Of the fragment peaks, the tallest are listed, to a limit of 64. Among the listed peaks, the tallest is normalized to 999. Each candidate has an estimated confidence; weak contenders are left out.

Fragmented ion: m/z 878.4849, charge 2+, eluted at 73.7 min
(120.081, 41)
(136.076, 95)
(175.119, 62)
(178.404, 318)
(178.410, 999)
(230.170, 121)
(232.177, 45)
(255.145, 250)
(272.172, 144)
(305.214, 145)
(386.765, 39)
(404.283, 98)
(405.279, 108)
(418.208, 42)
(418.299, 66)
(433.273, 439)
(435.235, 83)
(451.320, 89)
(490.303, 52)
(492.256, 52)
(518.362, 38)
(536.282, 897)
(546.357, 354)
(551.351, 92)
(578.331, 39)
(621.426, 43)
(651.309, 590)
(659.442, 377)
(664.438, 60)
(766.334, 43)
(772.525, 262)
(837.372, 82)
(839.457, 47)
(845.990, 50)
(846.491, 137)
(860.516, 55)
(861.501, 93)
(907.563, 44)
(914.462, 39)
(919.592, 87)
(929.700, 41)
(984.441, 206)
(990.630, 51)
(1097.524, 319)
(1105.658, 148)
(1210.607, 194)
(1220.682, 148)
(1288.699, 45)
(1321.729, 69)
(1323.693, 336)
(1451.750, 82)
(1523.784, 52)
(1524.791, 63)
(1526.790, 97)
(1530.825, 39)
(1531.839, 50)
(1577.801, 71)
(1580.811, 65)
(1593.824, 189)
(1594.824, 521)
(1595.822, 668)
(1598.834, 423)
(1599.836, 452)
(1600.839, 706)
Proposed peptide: [TMTpro]-QLIIFADDTYPR, 99%
Chemical formula: C75[13C]7H127N17[15N]2O23 | Theoretical neutral mass: 1754.9528 Da | Mass error: +1.4 ppm | Cleavages seen: 11 of 11 | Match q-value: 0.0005 | Termini: one end was not made by the enzyme | Stretches of unproven order: none
Identified fragments:
ion	m/z
y1	175.12
y2	272.17
y3	435.24
y4	536.28
y5	651.31
y6	766.33
y7	837.37
y8	984.44
y9	1097.52
y10	1210.61
y11	1323.69
b1	433.27
b2	546.36
b3	659.44
b4	772.53
b5	919.59
b6	990.63
b7	1105.66
b8	1220.68
b9	1321.73
y2-NH3	255.15
y3-NH3	418.21
a1	405.28
a2	518.36
Imm-F	120.08
Imm-Y	136.08
tag ion	305.21

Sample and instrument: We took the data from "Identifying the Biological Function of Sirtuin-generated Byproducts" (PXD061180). Origin (species): Homo sapiens. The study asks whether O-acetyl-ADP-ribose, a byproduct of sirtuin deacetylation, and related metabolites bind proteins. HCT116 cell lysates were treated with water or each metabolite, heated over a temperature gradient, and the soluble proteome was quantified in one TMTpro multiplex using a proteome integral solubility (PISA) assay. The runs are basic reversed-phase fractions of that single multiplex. Sample conditions: strain: HCT116; material: cell lysate; extract: soluble fraction after 48-58 °C heat gradient; multiplexed treatments: water control, O-acetyl-ADP-ribose, ADP-ribose, nicotinamide, NAD, AMP (1 mM each). Digestion was done with trypsin. Which instrument and fragmentation? Orbitrap Fusion Lumos and HCD.